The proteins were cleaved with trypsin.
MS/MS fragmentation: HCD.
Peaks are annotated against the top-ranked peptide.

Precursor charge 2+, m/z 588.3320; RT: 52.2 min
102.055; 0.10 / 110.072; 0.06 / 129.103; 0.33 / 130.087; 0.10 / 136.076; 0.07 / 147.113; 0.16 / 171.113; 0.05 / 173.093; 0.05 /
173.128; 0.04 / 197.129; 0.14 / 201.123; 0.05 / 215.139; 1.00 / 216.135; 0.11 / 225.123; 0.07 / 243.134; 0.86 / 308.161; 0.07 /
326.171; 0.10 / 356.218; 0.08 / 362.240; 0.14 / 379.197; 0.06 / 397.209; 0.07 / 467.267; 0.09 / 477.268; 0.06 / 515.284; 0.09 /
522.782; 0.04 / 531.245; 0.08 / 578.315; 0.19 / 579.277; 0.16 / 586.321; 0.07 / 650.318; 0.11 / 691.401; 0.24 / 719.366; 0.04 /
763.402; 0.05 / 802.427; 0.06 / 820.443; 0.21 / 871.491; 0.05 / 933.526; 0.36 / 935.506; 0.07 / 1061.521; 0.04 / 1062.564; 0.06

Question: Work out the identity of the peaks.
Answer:
102.055: Imm-E
129.103: y1-H2O
130.087: y1-NH3
147.113: y1
215.139: a2
216.135: internal SK
225.123: b2-H2O
243.134: b2
356.218: b3
362.240: y3
467.267: y8++
477.268: y4
522.782: y9-H2O++
578.315: y5
691.401: y6
802.427: y7-H2O
820.443: y7
933.526: y8
1062.564: y9

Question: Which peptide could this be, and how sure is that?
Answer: LELEITDSKK - 99%

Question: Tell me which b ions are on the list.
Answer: b2 and b3.

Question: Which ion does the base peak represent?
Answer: Identity of m/z 215.139: a2 - the first 2 residues (LE), charge 1+, minus CO.

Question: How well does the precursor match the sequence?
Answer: The theoretical m/z is 588.3295, which gives an error of +4.2 ppm.